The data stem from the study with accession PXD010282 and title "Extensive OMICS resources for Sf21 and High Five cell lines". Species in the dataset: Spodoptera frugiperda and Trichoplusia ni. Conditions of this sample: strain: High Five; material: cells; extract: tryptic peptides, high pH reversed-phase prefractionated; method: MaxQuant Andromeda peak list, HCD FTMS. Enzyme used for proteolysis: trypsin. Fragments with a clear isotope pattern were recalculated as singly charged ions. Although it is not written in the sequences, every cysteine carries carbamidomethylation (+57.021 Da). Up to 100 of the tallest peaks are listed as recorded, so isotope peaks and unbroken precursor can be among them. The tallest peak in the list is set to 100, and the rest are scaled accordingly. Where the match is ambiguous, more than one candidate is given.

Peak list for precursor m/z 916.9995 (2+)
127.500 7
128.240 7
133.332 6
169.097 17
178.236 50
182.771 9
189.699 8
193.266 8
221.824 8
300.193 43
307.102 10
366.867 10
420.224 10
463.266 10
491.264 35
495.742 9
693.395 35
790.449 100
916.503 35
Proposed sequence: AQSLATNPFLPPPGAAPAL
Conf.: 60%
Identified fragments: [(169.097, "internal AP"), (300.193, "y3"), (420.224, "internal PPPGA"), (491.264, "internal PPPGAA"), (693.395, "y8"), (790.449, "y9")]